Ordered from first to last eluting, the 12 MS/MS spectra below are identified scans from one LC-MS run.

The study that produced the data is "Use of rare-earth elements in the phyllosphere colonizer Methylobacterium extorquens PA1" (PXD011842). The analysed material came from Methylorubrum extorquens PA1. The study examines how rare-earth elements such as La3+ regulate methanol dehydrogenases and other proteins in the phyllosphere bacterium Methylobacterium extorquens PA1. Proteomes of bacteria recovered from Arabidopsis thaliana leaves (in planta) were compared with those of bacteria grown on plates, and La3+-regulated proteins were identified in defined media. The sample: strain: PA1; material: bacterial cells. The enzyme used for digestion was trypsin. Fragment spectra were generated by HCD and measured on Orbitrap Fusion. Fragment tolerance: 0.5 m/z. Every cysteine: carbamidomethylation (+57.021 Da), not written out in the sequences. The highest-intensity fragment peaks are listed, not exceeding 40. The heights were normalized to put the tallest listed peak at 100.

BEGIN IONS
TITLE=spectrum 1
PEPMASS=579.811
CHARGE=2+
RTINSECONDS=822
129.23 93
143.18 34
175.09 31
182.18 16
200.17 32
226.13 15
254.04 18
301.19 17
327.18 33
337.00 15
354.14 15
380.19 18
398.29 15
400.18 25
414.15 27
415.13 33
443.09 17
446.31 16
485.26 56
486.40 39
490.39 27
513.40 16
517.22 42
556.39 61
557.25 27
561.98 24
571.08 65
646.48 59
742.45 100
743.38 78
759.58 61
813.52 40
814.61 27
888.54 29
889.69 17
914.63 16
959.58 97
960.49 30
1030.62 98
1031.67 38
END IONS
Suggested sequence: KAAEIEAAAER
Estimated probability: 99%
Calculated mass: 1157.6041 Da
Backbone bonds with an ion: 8 of 10
Peak labels:
y10: 1030.62
y9: 959.58
parent-18^2+: 571.08
y7: 759.58
y6: 646.48
y5: 517.22
y10 isotope: 1031.67
b2: 200.17
y1: 175.09
y9 isotope: 960.49
y8: 888.54
b4: 400.18
y7^2+: 380.19
b3-17: 254.04
y8 isotope: 889.69
y4: 446.31
b5: 513.40
b2-18: 182.18

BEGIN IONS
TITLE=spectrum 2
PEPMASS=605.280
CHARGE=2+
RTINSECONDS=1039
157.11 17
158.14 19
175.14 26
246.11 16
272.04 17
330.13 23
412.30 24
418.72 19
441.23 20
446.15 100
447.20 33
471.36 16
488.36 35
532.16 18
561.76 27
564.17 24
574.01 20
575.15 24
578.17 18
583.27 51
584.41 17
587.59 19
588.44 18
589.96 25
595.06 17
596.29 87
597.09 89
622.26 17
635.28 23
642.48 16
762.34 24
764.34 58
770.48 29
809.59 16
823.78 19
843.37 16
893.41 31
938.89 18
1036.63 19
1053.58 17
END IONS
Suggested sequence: RDETFDEAAR
Estimated probability: 99%
Calculated mass: 1208.5422 Da
Backbone bonds with an ion: 6 of 9
Protein match: Ribosome-binding factor A (rbfA, A9W681)
Species: Methylorubrum extorquens
Peak labels:
y4: 446.15
parent-17^2+: 597.09
parent-18^2+: 596.29
b6: 764.34
y4 isotope: 447.20
b7: 893.41
y1: 175.14
y1-17: 158.14
y9: 1053.58
b2: 272.04
y1-18: 157.11
y2: 246.11

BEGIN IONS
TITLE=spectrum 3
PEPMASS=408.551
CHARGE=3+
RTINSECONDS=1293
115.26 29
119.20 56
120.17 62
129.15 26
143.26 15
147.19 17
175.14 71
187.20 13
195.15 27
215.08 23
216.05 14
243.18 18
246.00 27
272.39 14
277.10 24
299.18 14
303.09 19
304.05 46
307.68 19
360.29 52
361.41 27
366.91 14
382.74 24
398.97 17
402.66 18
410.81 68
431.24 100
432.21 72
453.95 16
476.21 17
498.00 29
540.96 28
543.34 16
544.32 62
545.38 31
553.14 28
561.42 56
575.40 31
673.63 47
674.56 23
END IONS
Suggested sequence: TQSSFELAGKR
Estimated probability: 99%
Calculated mass: 1222.6306 Da
Backbone bonds with an ion: 6 of 10
Protein match: Aspartate carbamoyltransferase catalytic subunit (pyrB, A9W737)
Species: Methylorubrum extorquens
Peak labels:
y4: 431.24
y1: 175.14
y7^2+: 410.81
imm(F): 120.17
y5: 544.32
y3: 360.29
y9^2+: 498.00
parent-18^3+: 402.66
b3-18: 299.18

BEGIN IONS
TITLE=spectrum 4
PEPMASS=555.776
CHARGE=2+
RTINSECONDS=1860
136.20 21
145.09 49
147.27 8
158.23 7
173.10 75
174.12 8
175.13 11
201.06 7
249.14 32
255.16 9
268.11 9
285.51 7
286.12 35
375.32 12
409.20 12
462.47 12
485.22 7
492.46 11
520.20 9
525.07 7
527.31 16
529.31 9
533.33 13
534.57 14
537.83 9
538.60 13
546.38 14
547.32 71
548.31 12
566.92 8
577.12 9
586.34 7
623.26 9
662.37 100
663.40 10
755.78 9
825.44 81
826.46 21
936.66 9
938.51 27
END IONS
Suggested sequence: TALYDTAAER
Estimated probability: 99%
Calculated mass: 1109.5353 Da
Backbone bonds with an ion: 6 of 9
Protein match: Glutamate--tRNA ligase 2 (gltX2, A9W982)
Species: Methylorubrum extorquens
Peak labels:
y6: 662.37
y7: 825.44
b2: 173.10
y5: 547.32
a2: 145.09
b3: 286.12
y8: 938.51
y7 isotope: 826.46
imm(Y): 136.20
b5-18: 546.38
y3: 375.32
y5 isotope: 548.31
y1: 175.13
y6 isotope: 663.40
b3-18: 268.11
y5-18: 529.31
y1-17: 158.23

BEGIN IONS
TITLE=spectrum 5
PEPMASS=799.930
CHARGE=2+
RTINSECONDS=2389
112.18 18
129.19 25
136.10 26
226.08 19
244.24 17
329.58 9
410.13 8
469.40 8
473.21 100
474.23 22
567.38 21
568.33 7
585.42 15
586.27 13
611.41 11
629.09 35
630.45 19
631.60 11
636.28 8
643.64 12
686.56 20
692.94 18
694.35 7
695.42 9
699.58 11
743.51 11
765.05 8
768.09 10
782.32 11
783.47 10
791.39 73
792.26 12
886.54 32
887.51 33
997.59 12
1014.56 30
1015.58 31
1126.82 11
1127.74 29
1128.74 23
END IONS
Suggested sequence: EVDKLQSGLGVPGGSR
Estimated probability: 90%
Calculated mass: 1597.8424 Da
Backbone bonds with an ion: 4 of 15
Peak labels:
y5: 473.21
parent-18^2+: 791.39
y10: 886.54
y11: 1014.56
y12: 1127.74
y12 isotope: 1128.74
y5 isotope: 474.23
b5-18: 567.38
y2-18: 244.24
b5: 585.42
y11-17: 997.59
y7-18: 611.41
b7-18 or y9-17: 782.32
b11: 1126.82
b6-18: 695.42

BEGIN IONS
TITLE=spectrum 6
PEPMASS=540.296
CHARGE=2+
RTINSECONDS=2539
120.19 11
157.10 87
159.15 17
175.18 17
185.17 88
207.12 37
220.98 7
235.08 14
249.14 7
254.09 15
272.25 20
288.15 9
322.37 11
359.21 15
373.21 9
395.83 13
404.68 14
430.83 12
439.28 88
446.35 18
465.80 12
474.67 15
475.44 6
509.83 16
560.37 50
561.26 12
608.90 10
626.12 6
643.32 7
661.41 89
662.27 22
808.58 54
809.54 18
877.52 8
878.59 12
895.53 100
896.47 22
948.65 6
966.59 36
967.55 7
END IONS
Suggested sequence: LASFTNSALR
Estimated probability: 99%
Calculated mass: 1078.5771 Da
Backbone bonds with an ion: 9 of 9
Peak labels:
y8: 895.53
y6: 661.41
y8-18^2+: 439.28
b2: 185.17
a2: 157.10
y7: 808.58
y5: 560.37
y9: 966.59
y8 isotope: 896.47
y6 isotope: 662.27
b3: 272.25
y4: 446.35
y7 isotope: 809.54
y1: 175.18
y3: 359.21
b3-18: 254.09
y7^2+: 404.68
y7-18^2+: 395.83
y5 isotope: 561.26
y8-17: 878.59
y6-18^2+: 322.37
imm(F): 120.19
y2: 288.15
y8-18 or a9: 877.52
y6-18: 643.32
y9 isotope: 967.55
y9-18: 948.65

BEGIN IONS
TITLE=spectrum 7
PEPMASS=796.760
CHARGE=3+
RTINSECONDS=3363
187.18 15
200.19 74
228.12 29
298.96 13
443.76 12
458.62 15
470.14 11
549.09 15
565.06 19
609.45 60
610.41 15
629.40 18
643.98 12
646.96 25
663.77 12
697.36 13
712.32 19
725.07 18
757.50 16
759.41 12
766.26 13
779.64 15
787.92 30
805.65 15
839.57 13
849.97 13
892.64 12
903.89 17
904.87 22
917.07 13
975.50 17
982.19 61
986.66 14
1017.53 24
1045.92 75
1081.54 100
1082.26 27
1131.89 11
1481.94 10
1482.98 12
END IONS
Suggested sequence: NLAGAGVEVVADRAVIEDPHTVR
Estimated probability: 90%
Calculated mass: 2387.2557 Da
Backbone bonds with an ion: 8 of 22
Peak labels:
y21^2+: 1081.54
y20^2+: 1045.92
a2: 200.19
y5: 609.45
b2: 228.12
y11^2+: 646.96
y19^2+: 1017.53
b8: 712.32
y16^2+: 903.89
b12^2+: 549.09
y5 isotope: 610.41
b3: 298.96
y12^3+: 470.14

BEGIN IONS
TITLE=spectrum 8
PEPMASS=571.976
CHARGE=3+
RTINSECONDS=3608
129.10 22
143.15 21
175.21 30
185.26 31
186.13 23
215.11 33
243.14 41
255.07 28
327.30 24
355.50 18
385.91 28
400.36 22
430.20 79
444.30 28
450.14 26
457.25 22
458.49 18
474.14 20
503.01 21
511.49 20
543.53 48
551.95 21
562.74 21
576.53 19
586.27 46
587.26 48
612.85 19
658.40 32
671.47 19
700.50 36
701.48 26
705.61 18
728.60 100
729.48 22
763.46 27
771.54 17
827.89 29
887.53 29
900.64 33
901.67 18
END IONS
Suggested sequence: LEESQASAAVGQIALAR
Estimated probability: 99%
Calculated mass: 1712.9057 Da
Backbone bonds with an ion: 10 of 16
Protein match: Glutamate 5-kinase (proB, A0AAX3WBN0)
Species: Methylorubrum extorquens
Peak labels:
y7: 728.60
y4: 430.20
y5: 543.53
b5: 587.26
b12^2+: 586.27
b2: 243.14
a2: 215.11
b6: 658.40
y1: 175.21
b9: 887.53
b9^2+: 444.30
y9^2+: 450.14
y7 isotope: 729.48
y6: 671.47

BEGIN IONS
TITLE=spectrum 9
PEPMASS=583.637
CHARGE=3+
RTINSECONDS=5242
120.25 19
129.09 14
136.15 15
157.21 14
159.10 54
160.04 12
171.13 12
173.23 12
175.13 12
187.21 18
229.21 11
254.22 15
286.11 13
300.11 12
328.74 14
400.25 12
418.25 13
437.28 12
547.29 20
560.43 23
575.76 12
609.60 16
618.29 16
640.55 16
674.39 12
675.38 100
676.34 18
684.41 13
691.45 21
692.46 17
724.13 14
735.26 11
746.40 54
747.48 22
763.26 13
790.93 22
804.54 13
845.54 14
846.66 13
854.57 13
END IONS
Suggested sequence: GTLFTGDIVVAGAEWGR
Estimated probability: 99%
Calculated mass: 1747.8893 Da
Backbone bonds with an ion: 7 of 16
Protein match: Translation initiation factor IF-2 (infB, A0A2N9AQR3)
Species: Methylorubrum extorquens
Peak labels:
y6: 675.38
y7: 746.40
y7 isotope: 747.48
y4: 547.29
imm(F): 120.25
y6 isotope: 676.34
y5: 618.29
b3-18: 254.22
y8: 845.54
y3: 418.25
y1: 175.13
b7-18: 674.39
y3-18: 400.25

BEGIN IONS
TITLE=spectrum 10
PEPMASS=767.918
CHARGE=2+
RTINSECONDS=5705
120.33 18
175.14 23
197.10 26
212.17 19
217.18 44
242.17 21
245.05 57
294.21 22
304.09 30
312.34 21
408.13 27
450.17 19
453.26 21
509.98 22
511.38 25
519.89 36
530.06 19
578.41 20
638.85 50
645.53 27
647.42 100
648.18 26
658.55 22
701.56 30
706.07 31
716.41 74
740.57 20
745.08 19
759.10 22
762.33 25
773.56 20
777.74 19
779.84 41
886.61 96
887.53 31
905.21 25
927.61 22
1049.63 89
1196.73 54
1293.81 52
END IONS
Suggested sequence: GAIPFYGIAELVER
Estimated probability: 99%
Calculated mass: 1533.8191 Da
Backbone bonds with an ion: 8 of 13
Protein match: 1-deoxy-D-xylulose 5-phosphate reductoisomerase (dxr, A0A2N9ASX5)
Species: Methylorubrum extorquens
Peak labels:
y11^2+: 647.42
y8: 886.61
y9: 1049.63
y6: 716.41
y10: 1196.73
y11: 1293.81
y8 isotope: 887.53
y2: 304.09
y5: 645.53
y1: 175.14
parent-18^2+: 759.10
b3: 242.17
imm(F): 120.33

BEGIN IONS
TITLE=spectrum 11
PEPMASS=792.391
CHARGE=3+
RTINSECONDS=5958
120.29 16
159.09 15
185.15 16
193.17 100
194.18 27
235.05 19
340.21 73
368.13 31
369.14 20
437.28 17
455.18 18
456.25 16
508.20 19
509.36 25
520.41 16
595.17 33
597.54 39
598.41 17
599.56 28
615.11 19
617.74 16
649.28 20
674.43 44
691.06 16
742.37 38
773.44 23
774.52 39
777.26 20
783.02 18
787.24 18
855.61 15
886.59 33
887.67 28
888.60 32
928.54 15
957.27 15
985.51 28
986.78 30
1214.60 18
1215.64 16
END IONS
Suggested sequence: RTVTIEEVGETAAYLFSDMSR
Estimated probability: 90%
Calculated mass: 2374.1475 Da
Backbone bonds with an ion: 6 of 20
Protein match: Enoyl-[acyl-carrier-protein] reductase [NADH] (Mchl_4661, B7KQ42)
Species: Methylorubrum extorquens
Peak labels:
b3-17: 340.21
y6: 742.37
y5: 595.17
b11-18^2+: 599.56
b9: 985.51
y4: 508.20
imm(F): 120.29
b8: 928.54
y7: 855.61

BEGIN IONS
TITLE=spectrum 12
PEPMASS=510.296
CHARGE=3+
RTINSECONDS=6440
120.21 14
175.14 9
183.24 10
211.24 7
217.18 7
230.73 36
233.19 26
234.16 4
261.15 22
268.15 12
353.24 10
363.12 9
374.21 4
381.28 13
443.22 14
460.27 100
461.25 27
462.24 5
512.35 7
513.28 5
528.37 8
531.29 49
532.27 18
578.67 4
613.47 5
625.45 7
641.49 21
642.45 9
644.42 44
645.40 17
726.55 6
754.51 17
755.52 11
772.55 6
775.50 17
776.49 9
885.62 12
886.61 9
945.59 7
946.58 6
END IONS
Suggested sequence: FLLPLGLMLAPGMR
Estimated probability: 99%
Calculated mass: 1527.8669 Da
Backbone bonds with an ion: 10 of 13
Protein match: Invasion-associated locus B family protein (BK022_24090, A0A1S1P127)
Species: Methylorubrum extorquens
Peak labels:
y4: 460.27
y5: 531.29
y6: 644.42
y4^2+: 230.73
y4 isotope: 461.25
a2: 233.19
b2: 261.15
b6: 641.49
y5 isotope: 532.27
y6 isotope: 645.40
y7: 775.50
b7: 754.51
y4-17 or b8^2+: 443.22
b8: 885.62
y1: 175.14
y7 isotope: 776.49
y3: 363.12
b6 isotope: 642.45
y9: 945.59
a6: 613.47
b3: 374.21
y11^2+: 578.67